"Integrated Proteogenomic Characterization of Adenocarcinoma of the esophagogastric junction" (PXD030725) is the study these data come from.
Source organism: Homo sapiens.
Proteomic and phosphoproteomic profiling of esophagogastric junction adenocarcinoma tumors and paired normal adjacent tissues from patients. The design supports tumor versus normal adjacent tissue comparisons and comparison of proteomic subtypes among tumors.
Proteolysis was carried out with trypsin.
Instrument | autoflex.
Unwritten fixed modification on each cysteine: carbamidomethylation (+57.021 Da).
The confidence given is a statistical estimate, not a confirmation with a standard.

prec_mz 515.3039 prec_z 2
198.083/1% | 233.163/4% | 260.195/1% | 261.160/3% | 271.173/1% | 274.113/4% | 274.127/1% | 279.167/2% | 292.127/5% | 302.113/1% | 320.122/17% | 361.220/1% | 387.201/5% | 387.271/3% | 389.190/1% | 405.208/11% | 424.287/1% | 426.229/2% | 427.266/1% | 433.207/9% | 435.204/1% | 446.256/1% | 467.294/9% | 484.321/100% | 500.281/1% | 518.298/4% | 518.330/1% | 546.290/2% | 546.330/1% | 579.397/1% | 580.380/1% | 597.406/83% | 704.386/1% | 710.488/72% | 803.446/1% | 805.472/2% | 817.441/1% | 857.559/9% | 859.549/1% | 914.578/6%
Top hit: N[Deamidated]GFLLPLVR - 99%
Mods: deamidation on N1
Calculated mass: 1028.6019 Da
Precursor mass error: -8.4 ppm
Intensity explained: 90%
Cleavages seen: 6 of 8
Organism: Homo sapiens
Order not shown by the fragments: L7-R9
Labelled peaks: 233.163 (internal FL-CO); 261.160 (internal FL); 292.127 (a(3)); 302.113 (b(3)-H2O); 320.122 (b(3)); 387.271 (y(3)); 405.208 (a(4)); 433.207 (b(4)); 467.294 (y(4)-NH3); 484.321 (y(4)); 518.298 (a(5)); 546.290 (b(5)); 580.380 (y(5)-NH3); 597.406 (y(5)); 710.488 (y(6)); 857.559 (y(7)); 914.578 (y(8))